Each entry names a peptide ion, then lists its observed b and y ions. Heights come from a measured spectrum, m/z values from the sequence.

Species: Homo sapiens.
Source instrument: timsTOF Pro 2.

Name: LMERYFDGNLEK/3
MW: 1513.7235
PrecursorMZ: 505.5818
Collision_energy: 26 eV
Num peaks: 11
389.239 40 y(3)
503.282 4 y(4)
530.276 27 b(4)
560.304 76 y(5)
571.285 63 y(9)^2+
635.807 100 y(10)^2+
675.331 23 y(6)
693.339 42 b(5)
701.327 68 y(11)^2+
822.399 44 y(7)
985.463 37 y(8)

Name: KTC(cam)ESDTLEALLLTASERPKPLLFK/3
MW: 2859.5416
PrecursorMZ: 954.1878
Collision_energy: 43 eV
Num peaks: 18
294.181 74 y(2)
468.211 88 b(8)^2+
499.829 76 y(8)^2+
532.732 80 b(9)^2+
568.250 8 b(10)^2+
617.402 70 y(5)
693.909 57 y(12)^2+
822.330 67 b(7)
867.435 76 b(16)^2+
998.651 68 y(8)
1070.641 56 y(19)^2+
1122.581 57 b(20)^2+
1135.494 55 b(10)
1227.649 73 b(22)^2+
1248.578 63 b(11)
1316.207 41 y(23)^2+
1361.662 8 b(12)
1366.731 100 y(24)^2+

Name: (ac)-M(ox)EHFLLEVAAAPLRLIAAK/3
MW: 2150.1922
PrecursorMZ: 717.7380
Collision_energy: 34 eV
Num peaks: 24
415.199 91 b(6)^2+
476.819 90 y(9)^2+
529.255 79 b(8)^2+
547.856 52 y(11)^2+
564.773 69 b(9)^2+
597.390 63 y(12)^2+
600.292 50 b(10)^2+
603.223 43 b(4)
716.307 66 b(5)
774.995 36 y(15)^2+
784.540 52 y(7)
818.929 69 b(14)^2+
829.391 39 b(6)
848.530 60 y(16)^2+
875.471 80 b(15)^2+
881.593 70 y(8)
917.059 54 y(17)^2+
932.013 14 b(16)^2+
952.630 38 y(9)
958.434 59 b(7)
967.532 100 b(17)^2+
1023.667 58 y(10)
1057.502 41 b(8)
1128.539 34 b(9)

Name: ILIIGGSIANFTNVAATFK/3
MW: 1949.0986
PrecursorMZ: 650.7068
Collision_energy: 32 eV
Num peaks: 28
227.175 38 b(2)
318.689 37 y(6)^2+
340.259 40 b(3)
375.711 40 y(7)^2+
395.229 18 y(3)
453.344 31 b(4)
466.266 27 y(4)
499.769 8 y(9)^2+
510.365 25 b(5)
537.303 29 y(5)
556.790 38 y(10)^2+
636.372 48 y(6)
654.419 25 b(7)
692.367 14 y(13)^2+
749.388 7 y(15)^2+
750.414 100 y(7)
767.503 29 b(8)
805.930 42 y(16)^2+
838.540 24 b(9)
851.462 44 y(8)
862.473 18 y(17)^2+
952.583 30 b(10)
998.531 21 y(9)
1099.651 18 b(11)
1112.573 54 y(10)
1183.611 36 y(11)
1314.742 9 b(13)
1497.770 25 y(15)

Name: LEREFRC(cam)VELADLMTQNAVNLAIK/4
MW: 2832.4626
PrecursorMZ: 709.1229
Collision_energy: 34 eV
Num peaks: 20
331.234 35 y(3)
444.318 26 y(4)
496.243 61 b(7)^2+
536.311 64 y(10)^2+
558.361 84 y(5)
610.298 38 b(9)^2+
657.429 38 y(6)
666.840 43 b(10)^2+
702.359 42 b(11)^2+
728.466 45 y(7)
759.872 100 b(12)^2+
816.414 12 b(13)^2+
842.509 62 y(8)
881.934 29 b(14)^2+
932.458 36 b(15)^2+
970.568 52 y(9)
996.487 41 b(16)^2+
1053.509 43 b(17)^2+
1071.616 35 y(10)
1202.656 24 y(11)

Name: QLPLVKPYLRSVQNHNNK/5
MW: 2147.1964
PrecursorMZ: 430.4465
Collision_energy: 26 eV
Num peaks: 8
339.203 48 b(3)
375.199 67 y(3)
512.258 44 y(4)
548.784 86 y(9)^2+
626.300 44 y(5)
686.858 100 y(11)^2+
735.384 83 y(12)^2+
754.359 27 y(6)

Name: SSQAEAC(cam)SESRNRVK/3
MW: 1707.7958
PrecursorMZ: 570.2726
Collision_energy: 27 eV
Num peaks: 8
303.130 78 b(3)
374.167 40 b(4)
488.270 50 y(8)^2+
568.285 84 y(9)^2+
603.804 93 y(10)^2+
668.325 71 y(11)^2+
703.844 100 y(12)^2+
767.873 90 y(13)^2+

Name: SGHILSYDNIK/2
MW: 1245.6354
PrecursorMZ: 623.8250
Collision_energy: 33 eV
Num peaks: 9
282.120 99 b(3)
374.240 67 y(3)
395.204 83 b(4)
489.267 51 y(4)
739.362 100 y(6)
852.446 83 y(7)
873.410 68 b(8)
965.530 9 y(8)
987.453 55 b(9)

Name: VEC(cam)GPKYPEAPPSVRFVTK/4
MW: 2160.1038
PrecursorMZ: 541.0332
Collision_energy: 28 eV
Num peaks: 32
229.118 10 b(2)
248.160 21 y(2)
389.149 7 b(3)
417.694 17 b(7)^2+
446.170 6 b(4)
467.279 36 y(8)^2+
494.297 7 y(4)
515.806 100 y(9)^2+
530.742 13 b(9)^2+
543.223 4 b(5)
551.324 48 y(10)^2+
566.261 6 b(10)^2+
615.846 21 y(11)^2+
650.398 8 y(5)
664.372 56 y(12)^2+
671.318 15 b(6)
745.904 18 y(13)^2+
749.467 8 y(6)
809.951 10 y(14)^2+
834.381 25 b(7)
834.414 5 b(15)^2+
836.499 13 y(7)
858.478 12 y(15)^2+
886.988 8 y(16)^2+
907.948 15 b(16)^2+
933.552 56 y(8)
1030.604 16 y(9)
1060.477 17 b(9)
1101.641 5 y(10)
1131.514 7 b(10)
1230.684 3 y(11)
1327.737 6 y(12)

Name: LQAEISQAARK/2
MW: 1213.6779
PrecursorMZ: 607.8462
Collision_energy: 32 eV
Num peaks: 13
242.150 20 b(2)
313.187 36 b(3)
442.230 41 b(4)
445.288 42 y(4)
555.314 29 b(5)
573.347 39 y(5)
660.379 33 y(6)
773.463 100 y(7)
841.441 21 b(8)
902.505 35 y(8)
973.543 51 y(9)
1068.580 29 b(10)
1101.601 24 y(10)

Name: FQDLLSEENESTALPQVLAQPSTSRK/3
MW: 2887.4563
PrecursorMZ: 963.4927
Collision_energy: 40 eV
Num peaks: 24
276.134 48 b(2)
391.161 77 b(3)
491.294 66 y(4)
504.245 81 b(4)
617.329 100 b(5)
656.373 96 y(12)^2+
675.378 37 y(6)
704.361 41 b(6)
803.437 65 y(7)
833.404 60 b(7)
874.474 33 y(8)
906.994 41 y(17)^2+
964.016 14 y(18)^2+
987.558 35 y(9)
1028.537 62 y(19)^2+
1076.490 26 b(9)
1093.058 58 y(20)^2+
1136.574 51 y(21)^2+
1193.116 68 y(22)^2+
1307.172 60 y(24)^2+
1311.738 44 y(12)
1424.822 68 y(13)
1464.649 49 b(13)
1577.733 23 b(14)

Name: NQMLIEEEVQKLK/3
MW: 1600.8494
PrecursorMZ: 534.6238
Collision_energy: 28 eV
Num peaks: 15
243.109 45 b(2)
374.149 21 b(3)
388.292 45 y(3)
487.233 40 b(4)
501.777 58 y(8)^2+
516.350 17 y(4)
558.319 100 y(9)^2+
614.861 48 y(10)^2+
615.419 12 y(5)
680.381 45 y(11)^2+
729.360 31 b(6)
744.461 48 y(6)
873.504 14 y(7)
1002.547 67 y(8)
1115.631 25 y(9)

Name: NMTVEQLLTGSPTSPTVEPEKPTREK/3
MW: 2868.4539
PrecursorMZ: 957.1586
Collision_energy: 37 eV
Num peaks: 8
492.777 85 y(8)^2+
575.249 53 b(5)
630.357 62 y(5)
703.308 69 b(6)
816.392 77 b(7)
971.000 58 y(18)^2+
1027.542 100 y(19)^2+
1030.524 72 b(9)

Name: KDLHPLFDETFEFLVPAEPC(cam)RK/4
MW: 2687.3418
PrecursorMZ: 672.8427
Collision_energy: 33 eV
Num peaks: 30
345.174 31 y(5)^2+
352.708 52 b(6)^2+
357.213 38 b(3)
380.692 57 y(6)^2+
426.242 42 b(7)^2+
429.219 57 y(7)^2+
478.753 11 y(8)^2+
483.756 71 b(8)^2+
494.272 60 b(4)
548.277 10 b(9)^2+
560.297 43 y(4)
598.801 24 b(10)^2+
608.829 32 y(10)^2+
672.335 29 b(11)^2+
673.350 73 y(11)^2+
689.340 8 y(5)
704.409 19 b(6)
736.856 91 b(12)^2+
760.377 15 y(6)
797.408 23 y(13)^2+
810.391 70 b(13)^2+
851.477 19 b(7)
857.430 100 y(7)
866.933 36 b(14)^2+
956.498 28 y(8)
966.504 27 b(8)
992.977 30 y(16)^2+
1069.582 24 y(9)
1095.547 23 b(9)
1196.595 23 b(10)